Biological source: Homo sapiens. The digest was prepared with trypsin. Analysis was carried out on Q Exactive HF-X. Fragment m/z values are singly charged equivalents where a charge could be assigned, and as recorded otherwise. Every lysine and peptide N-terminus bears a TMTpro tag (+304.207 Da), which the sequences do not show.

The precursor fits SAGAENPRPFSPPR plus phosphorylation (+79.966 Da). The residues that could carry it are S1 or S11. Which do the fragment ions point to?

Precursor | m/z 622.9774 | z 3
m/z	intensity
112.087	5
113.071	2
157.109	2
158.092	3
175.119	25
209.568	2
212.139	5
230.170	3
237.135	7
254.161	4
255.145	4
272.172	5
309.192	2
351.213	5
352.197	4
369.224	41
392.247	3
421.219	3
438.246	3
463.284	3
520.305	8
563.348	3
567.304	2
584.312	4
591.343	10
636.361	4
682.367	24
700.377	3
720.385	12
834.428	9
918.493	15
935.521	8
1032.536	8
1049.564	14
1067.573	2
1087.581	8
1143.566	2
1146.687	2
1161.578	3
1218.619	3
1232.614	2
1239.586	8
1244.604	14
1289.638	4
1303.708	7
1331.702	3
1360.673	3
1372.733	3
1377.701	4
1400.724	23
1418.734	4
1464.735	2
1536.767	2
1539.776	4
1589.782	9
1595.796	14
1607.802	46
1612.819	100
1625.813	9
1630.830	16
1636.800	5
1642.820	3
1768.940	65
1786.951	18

The modified residue is S11: SAGAENPRPFS[+79.9663]PPR. The observation of b4 at 591.343, b5 at 720.385 and b6 at 834.428 is consistent with S11 and inconsistent with S1.

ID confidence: 0.99
Assignments: y3 (369.224), y1 (175.119), y6-H3PO4 (682.367), b11-H3PO4 (1400.724), y9-H3PO4 (1049.564), b5 (720.385), b4 (591.343), b6 (834.428), y8-H3PO4 (935.521), b3 (520.305), b8 (1087.581), a10 (1303.708), imm. R-NH3 (112.087), y2 (272.172), y3-H2O (351.213), y2-NH3 (255.145), b9-NH3²⁺ (584.312), y2-H2O (254.161), y13-H3PO4 (1377.701), y3-NH3 (352.197), y4-H3PO4 (438.246), b10 (1331.702), b1 (392.247), y1-NH3 (158.092), b2 (463.284), a4 (563.348), y1-H2O (157.109)